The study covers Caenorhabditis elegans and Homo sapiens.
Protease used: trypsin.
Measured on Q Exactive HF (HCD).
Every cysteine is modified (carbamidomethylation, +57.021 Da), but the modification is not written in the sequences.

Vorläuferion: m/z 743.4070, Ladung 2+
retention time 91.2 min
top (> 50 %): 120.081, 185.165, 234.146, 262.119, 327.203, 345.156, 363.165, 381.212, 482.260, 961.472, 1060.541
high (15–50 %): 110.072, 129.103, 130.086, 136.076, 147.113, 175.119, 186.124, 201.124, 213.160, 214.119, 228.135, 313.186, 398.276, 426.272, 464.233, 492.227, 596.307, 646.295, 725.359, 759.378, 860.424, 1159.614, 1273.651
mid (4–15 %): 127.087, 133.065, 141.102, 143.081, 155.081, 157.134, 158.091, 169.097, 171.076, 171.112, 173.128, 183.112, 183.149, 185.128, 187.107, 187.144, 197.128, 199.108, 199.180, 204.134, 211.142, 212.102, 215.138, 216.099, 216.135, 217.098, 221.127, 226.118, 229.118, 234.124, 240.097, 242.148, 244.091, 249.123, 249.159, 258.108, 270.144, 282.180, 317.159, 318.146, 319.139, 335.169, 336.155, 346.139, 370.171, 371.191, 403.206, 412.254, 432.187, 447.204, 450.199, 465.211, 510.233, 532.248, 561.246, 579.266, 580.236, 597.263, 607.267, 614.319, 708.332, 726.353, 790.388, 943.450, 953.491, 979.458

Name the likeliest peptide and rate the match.
VINVVTTINENGGR
Probability correct: 0.99
Competing matches: none

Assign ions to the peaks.
175.119	y1
403.206	y4
532.248	y5
646.295	y6
759.378	y7
860.424	y8
961.472	y9
1060.541	y10
1159.614	y11
1273.651	y12
213.160	b2
327.203	b3
426.272	b4
158.091	y1-NH3
185.165	a2
398.276	a4
313.186	internal NVV

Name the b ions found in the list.
b2, b3 and b4.

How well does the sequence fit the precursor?
The m/z should be 743.4046 in theory, so the error is +3.2 ppm.